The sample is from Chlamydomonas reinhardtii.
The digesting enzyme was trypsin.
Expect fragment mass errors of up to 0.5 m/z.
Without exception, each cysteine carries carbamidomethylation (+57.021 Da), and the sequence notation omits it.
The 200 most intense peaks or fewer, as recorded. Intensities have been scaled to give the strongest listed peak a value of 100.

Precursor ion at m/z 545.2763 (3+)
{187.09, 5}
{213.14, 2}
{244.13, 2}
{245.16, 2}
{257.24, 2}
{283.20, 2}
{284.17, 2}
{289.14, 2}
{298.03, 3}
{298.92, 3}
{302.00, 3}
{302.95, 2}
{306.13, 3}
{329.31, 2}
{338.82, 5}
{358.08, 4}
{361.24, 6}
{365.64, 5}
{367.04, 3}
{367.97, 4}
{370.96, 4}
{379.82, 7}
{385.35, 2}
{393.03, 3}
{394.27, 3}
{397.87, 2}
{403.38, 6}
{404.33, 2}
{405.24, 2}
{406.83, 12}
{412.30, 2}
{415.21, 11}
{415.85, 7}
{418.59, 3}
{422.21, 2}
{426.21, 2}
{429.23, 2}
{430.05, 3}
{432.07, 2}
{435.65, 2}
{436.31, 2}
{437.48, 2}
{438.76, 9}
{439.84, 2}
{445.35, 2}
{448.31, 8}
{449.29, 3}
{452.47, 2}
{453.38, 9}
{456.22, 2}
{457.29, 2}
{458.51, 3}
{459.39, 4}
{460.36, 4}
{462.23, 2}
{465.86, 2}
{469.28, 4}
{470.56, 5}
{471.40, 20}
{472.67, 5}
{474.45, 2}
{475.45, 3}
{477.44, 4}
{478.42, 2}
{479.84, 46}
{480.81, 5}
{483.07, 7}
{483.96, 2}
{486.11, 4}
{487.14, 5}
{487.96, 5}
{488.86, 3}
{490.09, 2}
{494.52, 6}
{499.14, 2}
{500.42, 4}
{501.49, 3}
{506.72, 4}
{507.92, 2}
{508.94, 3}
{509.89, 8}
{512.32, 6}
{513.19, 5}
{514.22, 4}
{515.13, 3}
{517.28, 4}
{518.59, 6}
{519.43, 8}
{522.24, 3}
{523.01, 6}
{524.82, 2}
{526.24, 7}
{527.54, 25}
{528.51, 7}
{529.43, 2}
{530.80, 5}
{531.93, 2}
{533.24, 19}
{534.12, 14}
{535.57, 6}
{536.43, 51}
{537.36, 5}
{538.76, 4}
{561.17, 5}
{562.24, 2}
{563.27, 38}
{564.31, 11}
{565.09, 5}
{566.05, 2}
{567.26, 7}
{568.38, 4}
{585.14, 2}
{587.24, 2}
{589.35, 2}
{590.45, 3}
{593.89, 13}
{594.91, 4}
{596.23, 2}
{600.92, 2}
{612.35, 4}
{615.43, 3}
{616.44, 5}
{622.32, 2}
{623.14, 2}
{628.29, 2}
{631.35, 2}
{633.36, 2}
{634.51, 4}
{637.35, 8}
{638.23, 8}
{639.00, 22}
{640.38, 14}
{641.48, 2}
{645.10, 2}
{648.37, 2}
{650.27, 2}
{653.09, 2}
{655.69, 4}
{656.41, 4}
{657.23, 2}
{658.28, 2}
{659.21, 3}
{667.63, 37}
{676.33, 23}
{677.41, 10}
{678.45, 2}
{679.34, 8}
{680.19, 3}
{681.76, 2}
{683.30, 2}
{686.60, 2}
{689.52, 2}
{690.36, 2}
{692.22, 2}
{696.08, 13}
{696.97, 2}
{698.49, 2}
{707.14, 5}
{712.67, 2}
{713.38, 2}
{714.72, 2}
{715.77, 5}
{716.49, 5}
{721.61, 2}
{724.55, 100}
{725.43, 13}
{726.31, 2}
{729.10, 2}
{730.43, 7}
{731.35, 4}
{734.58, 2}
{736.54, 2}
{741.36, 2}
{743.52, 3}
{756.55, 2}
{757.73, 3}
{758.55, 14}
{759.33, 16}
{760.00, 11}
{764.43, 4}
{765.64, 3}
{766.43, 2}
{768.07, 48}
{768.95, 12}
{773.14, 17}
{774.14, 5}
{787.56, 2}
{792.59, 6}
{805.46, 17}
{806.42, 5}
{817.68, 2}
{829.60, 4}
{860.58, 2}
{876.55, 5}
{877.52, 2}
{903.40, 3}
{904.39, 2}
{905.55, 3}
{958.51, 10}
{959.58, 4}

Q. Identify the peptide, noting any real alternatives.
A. RVSNGPFAEIDSWR (99%)

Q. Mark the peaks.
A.
y2: 361.24
b8++: 415.21
y7++: 438.76
y3: 448.31
y3 isotope: 449.29
b4: 457.29
b9++: 479.84
b10-H2O++: 527.54
b10++: 536.43
y4: 563.27
y4 isotope: 564.31
b11++: 593.89
b12++ or y11-H2O++: 637.35
y5: 676.33
y5 isotope: 677.41
b7: 758.55
y6: 805.46
y6 isotope: 806.42
y7: 876.55
y7 isotope: 877.52
b9: 958.51
b9 isotope: 959.58

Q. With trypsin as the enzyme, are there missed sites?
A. 1 skipped, after R1.

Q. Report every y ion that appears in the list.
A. y2, y3, y4, y5, y6 and y7.

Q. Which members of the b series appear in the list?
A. b4, b7, b8, b9, b10 and b11.